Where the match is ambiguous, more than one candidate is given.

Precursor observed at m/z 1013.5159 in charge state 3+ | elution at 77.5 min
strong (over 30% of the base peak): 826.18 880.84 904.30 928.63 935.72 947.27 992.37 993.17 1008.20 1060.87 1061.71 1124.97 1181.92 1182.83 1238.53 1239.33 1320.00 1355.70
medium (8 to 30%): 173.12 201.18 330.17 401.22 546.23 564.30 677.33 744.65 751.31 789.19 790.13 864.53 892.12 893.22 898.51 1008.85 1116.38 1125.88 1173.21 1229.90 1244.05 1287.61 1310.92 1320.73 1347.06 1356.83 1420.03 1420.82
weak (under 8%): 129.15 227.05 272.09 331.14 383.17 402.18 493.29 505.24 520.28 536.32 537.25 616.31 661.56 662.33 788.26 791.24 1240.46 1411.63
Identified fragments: {"537.25": "y4", "751.31": "y6 +TI", "864.53": "y7 +L", "661.56": "y11^2", "790.13": "y14^2 +GAE", "892.12": "y16^2 +GF", "935.72": "y17^2 +S", "992.37": "y18^2 +L", "1060.87": "y19^2 +H", "1124.97": "y20^2 +Q", "1181.92": "y21^2 +N", "788.26": "y21^3", "826.18": "y22^3 +L", "1320.00": "y23^2 +Y", "1420.03": "y25^2 +EA", "947.27": "y25^3", "201.18": "b2 +SL", "330.17": "b3 +E", "401.22": "b4 +A", "564.30": "b5 +Y", "677.33": "b6 +L", "1287.61": "b24^2", "520.28": "y4-NH3", "1310.92": "y23-H2O^2", "383.17": "b4-H2O", "546.23": "b5-H2O", "928.63": "b17-H2O^2", "173.12": "a2", "536.32": "a5", "1238.53": "y22^2 or b11-H2O", "402.18": "b4+i"}
Peptide: SLEAYLNQHLSGFGAEREATLTIAQYR
Conf.: near certain
Elemental formula: C134H208N38O43
Calculated mass: 3037.5257 Da
Precursor mass error: +0.0 ppm
Explained intensity: 57%
Bond coverage: 16 of 26
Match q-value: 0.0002
Species: Homo sapiens

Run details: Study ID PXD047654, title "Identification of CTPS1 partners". The sample was prepared from Homo sapiens. Conditions of this sample: strain: HEK293T; material: cells; extract: GFP-Trap immunoprecipitate, on-bead tryptic digest. The peptides result from digestion with trypsin. Fragmentation was carried out by HCD, with Orbitrap Fusion as the instrument. Fragment masses are of low resolution, good to about 0.5 m/z.